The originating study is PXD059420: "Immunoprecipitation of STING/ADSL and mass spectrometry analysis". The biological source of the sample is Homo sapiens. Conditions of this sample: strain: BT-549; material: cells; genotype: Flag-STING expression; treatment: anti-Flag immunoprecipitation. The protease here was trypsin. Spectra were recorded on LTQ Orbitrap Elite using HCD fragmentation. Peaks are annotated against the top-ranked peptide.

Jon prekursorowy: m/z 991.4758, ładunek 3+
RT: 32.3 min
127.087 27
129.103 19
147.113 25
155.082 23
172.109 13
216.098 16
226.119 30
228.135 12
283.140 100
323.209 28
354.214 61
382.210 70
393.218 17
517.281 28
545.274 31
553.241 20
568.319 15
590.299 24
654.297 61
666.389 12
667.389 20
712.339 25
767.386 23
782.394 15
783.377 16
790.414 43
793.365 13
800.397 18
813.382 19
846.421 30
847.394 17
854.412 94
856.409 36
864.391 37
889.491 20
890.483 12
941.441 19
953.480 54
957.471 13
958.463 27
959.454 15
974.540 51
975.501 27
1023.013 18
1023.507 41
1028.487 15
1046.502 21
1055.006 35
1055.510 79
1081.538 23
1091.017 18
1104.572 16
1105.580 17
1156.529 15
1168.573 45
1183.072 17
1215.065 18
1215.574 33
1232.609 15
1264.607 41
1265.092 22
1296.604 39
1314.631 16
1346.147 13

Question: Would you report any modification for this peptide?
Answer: Yes, the peptide carries oxidation on M7, carbamidomethylation on C23 and oxidation on M24.

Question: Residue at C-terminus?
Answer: It is lysine (K).

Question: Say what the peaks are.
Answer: {"127.087": "a2", "129.103": "y1-H2O", "147.113": "y1", "155.082": "b2", "216.098": "int. QS", "226.119": "int. PQ", "228.135": "int. QV", "283.140": "b3", "323.209": "int. PPK", "354.214": "a4", "382.210": "b4", "393.218": "y3", "517.281": "a5", "545.274": "b5", "590.299": "y5-CH4SO", "654.297": "y5", "712.339": "int. PPKEEM", "767.386": "y6", "790.414": "y7-CH4SO", "800.397": "b8-CH4SO", "854.412": "y7", "864.391": "b8", "953.480": "y8", "1023.013": "y18-CH4SO 2+", "1023.507": "y18-CH4SO 2+ iso1", "1046.502": "y18-NH3 2+", "1055.006": "y18 2+", "1055.510": "y18 2+ iso1", "1081.538": "y9", "1104.572": "y10-CH4SO", "1105.580": "y10-CH4SO iso1", "1168.573": "y10"}

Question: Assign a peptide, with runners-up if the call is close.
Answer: GPQVYTM(+15.99)APPKEEMTQSQVSITC(+57.02)M(+15.99)VK - 0.99

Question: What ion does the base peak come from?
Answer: m/z 283.140 is due to b3, that is, the first 3 residues (GPQ), charge 1+.

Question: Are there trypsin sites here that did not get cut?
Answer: 1 missed: after K11.

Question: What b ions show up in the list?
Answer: b2, b3, b4, b5 and b8.

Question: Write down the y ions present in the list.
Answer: y1, y3, y5, y6, y7, y8, y9, y10 and y18.